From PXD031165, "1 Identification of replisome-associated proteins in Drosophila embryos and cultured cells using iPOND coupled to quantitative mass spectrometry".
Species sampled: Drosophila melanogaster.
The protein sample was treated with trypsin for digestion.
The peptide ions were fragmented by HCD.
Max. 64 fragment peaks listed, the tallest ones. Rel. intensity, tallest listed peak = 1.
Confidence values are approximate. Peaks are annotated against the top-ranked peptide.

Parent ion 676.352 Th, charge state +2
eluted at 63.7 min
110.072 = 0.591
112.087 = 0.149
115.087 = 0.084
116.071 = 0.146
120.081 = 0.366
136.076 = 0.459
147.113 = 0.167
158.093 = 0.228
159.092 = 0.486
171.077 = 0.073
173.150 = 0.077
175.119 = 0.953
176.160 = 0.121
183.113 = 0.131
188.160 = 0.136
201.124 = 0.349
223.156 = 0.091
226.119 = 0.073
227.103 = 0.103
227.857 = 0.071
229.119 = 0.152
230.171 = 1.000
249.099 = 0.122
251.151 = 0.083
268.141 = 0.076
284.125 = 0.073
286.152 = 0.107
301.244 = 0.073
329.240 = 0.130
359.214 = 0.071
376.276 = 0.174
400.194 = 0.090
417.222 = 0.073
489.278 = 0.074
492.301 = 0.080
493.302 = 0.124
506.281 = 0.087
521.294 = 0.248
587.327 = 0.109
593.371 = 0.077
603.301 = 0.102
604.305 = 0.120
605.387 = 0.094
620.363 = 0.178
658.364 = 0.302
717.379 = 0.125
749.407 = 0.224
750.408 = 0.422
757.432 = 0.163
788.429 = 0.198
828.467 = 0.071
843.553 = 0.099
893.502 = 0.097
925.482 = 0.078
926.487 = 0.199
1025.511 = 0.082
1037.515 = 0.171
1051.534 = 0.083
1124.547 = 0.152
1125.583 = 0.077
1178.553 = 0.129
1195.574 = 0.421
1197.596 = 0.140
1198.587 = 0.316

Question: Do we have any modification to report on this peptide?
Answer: Yes, as follows: a TMT 6/10/11-plex tag on the N-terminus.

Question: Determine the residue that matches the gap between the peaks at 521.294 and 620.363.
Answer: Observed difference: 99.069. Matching residue: valine (V). Residue mass: 99.068.

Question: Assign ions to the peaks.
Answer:
112.087	imm. R-NH3
120.081	imm. F
158.093	y1-NH3
159.092	imm. W
175.119	y1
230.171	intact tag
286.152	y2-NH3
400.194	y3-NH3
417.222	y3
493.302	a3
521.294	b3
603.301	y4
620.363	b4
749.407	b5

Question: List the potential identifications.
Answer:
#1 (+229.16)-SGFVEWNQR | 99%

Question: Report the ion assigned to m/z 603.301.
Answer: That peak, m/z 603.301, is y4: the last 4 residues (WNQR), charge 1+.

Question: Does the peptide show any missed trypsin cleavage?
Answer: No site was missed.

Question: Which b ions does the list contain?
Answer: b3, b4 and b5.

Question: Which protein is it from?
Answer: Large ribosomal subunit protein mL44 (mRpL44, Q7K141), residues 69 to 77.